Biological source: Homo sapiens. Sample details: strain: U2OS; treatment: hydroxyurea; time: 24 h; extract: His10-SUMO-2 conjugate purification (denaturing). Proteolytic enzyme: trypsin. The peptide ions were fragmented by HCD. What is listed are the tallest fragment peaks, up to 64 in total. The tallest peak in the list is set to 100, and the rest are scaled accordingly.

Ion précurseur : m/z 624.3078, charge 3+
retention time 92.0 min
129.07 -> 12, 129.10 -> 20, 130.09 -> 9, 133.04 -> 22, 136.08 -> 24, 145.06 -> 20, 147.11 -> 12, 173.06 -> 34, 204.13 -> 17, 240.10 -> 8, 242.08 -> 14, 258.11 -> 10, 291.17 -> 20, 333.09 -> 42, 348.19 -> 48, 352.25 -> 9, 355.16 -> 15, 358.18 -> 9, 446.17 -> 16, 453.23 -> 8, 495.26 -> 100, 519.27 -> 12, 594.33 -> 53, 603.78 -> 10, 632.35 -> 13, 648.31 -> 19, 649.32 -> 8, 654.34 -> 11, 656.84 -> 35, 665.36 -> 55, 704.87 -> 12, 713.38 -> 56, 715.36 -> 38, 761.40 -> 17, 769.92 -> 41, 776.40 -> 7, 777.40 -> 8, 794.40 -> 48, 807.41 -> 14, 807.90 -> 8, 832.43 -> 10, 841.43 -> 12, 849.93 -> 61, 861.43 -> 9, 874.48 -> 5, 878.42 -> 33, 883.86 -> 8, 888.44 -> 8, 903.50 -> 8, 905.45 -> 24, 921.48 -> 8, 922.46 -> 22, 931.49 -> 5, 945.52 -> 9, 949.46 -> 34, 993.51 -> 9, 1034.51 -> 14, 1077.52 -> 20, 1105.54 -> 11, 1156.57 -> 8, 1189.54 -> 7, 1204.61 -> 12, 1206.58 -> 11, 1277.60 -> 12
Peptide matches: {"[Carbamyl]-EC[Carbamidomethyl]LIRYAQEAVFGSGK": "secure"}
Mods: carbamylation on the N-terminus and carbamidomethylation on C2; Elemental formula: C81H127N23O26S; Theoretical neutral mass: 1869.9043 Da; Bond coverage: 15 of 15; Protein match: E3 ubiquitin-protein ligase RNF216 (RNF216, Q9NWF9); Protein positions: 539-554; Organism: Homo sapiens; Observed mass: 1869.902 Da
Fragment matches: 147.11 = y1+, 204.13 = y2+, 291.17 = y3+, 348.19 = y4+, 495.26 = y5+, 594.33 = y6+, 665.36 = y7+, 794.40 = y8+, 922.46 = y9+, 993.51 = y10+, 1156.57 = y11+, 656.84 = y12++, 713.38 = y13++, 769.92 = y14++, 849.93 = y15++, 173.06 = b1+, 333.09 = b2+, 446.17 = b3+, 715.36 = b5+, 358.18 = b5++, 878.42 = b6+, 949.46 = b7+, 1077.52 = b8+, 603.78 = b9++, 1277.60 = b10+, 129.10 = y1-H2O+, 130.09 = y1-NH3+, 704.87 = y13-NH3++, 761.40 = y14-NH3++, 841.43 = y15-NH3++, 1189.54 = b9-NH3+, 145.06 = a1+, 240.10 = QE-H2O internal, 258.11 = QE internal, 519.27 = RYAQ internal, 133.04 = imm(C(cam)), 136.08 = imm(Y)